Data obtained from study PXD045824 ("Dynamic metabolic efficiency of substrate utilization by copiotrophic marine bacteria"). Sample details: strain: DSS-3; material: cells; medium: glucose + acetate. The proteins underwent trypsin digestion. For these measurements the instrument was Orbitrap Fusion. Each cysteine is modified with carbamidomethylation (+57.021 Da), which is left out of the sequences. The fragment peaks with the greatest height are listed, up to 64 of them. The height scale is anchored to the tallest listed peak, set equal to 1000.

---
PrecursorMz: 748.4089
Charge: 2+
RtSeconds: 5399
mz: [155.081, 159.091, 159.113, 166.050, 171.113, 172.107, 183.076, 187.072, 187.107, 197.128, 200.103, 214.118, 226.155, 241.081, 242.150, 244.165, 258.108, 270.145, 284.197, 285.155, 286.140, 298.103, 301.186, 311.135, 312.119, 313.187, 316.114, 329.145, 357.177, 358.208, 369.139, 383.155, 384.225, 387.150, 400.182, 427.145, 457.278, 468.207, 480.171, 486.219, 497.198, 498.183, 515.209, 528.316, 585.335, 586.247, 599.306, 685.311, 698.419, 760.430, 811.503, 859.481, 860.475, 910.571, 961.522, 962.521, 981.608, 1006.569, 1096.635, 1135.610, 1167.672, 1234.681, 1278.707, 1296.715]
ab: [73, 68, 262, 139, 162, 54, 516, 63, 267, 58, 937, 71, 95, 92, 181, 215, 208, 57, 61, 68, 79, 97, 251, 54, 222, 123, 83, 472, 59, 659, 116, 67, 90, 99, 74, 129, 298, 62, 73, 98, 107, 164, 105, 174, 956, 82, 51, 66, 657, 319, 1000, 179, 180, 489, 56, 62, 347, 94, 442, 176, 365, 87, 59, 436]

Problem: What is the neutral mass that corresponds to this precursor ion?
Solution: Result 1494.803 Da; calc: (m/z − 1.00728) × 2.

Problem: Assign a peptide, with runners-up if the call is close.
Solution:
- AQEADAVLLGAVGGPK (0.99)

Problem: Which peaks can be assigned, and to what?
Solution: y2 at 244.165; y3 at 301.186; y4 at 358.208; y5 at 457.278; y6 at 528.316; y7 at 585.335; y8 at 698.419; y9 at 811.503; y10 at 910.571; y11 at 981.608; y12 at 1096.635; y13 at 1167.672; y14 at 1296.715; b2 at 200.103; b3 at 329.145; b4 at 400.182; b5 at 515.209; b6 at 586.247; b7 at 685.311; y2-18 at 226.155; y14-18 at 1278.707; b2-17 at 183.076; b3-18 at 311.135; b3-17 at 312.119; b4-17 at 383.155; b5-18 at 497.198; b5-17 at 498.183; a2 at 172.107; int GP at 155.081; int AV at 171.113; int AD at 187.072; int VGG at 214.118; int LGA at 242.150; int QE at 258.108; int AVL at 284.197; int GAVG at 285.155; int DAV at 286.140; int EAD-18 at 298.103; int EAD at 316.114; int ADAV at 357.177; int EADA at 387.150

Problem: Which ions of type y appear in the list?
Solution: y2, y3, y4, y5, y6, y7, y8, y9, y10, y11, y12, y13 and y14.